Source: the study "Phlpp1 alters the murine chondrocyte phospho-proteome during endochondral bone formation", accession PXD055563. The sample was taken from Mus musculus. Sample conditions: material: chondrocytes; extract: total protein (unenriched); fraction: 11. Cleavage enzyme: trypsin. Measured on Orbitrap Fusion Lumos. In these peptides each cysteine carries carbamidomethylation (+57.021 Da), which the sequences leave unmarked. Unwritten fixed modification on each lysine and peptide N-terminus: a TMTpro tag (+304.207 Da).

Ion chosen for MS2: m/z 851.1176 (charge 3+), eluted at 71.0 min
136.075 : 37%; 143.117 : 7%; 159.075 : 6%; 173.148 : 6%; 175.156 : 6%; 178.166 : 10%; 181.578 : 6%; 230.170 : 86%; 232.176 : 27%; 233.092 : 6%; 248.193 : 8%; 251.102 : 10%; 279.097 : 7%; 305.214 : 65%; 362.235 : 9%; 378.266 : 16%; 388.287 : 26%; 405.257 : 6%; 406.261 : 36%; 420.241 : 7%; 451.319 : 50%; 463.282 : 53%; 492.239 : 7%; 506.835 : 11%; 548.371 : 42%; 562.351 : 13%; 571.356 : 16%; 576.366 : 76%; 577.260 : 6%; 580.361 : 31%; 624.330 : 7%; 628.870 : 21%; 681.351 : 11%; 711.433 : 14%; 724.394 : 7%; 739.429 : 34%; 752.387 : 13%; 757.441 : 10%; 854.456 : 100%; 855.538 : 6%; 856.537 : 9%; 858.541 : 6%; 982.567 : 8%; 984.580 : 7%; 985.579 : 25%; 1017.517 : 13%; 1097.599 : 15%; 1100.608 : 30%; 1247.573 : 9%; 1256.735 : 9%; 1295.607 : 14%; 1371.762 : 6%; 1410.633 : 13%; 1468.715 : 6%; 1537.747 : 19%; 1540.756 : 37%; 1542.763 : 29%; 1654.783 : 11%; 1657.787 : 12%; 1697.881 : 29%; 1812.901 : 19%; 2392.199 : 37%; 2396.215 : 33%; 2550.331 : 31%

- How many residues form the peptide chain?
  Residue count: 13.

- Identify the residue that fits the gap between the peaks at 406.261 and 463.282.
  A residue mass of 57.021, that of glycine (G), matches the observed gap of 57.021.

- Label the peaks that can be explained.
  136.075 immonium Y | 251.102 int. YN[+0.9840]-CO | 279.097 int. YN[+0.9840] | 305.214 tag ion | 378.266 a1 | 406.261 b1 | 451.319 y1 | 463.282 b2 | 506.835 y3 2+ | 548.371 a3 | 562.351 y2-H2O | 571.356 y4 2+ | 576.366 b3 | 580.361 y2 | 628.870 y5 2+ | 711.433 a4 | 739.429 b4 | 854.456 b5 | 1017.517 b6 | 1256.735 y5 | 1295.607 b8 | 1371.762 y6 | 1410.633 b9 | 1697.881 y8 | 1812.901 y9

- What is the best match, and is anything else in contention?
  * TGLYN[+0.9840]YYDDEKEK	secure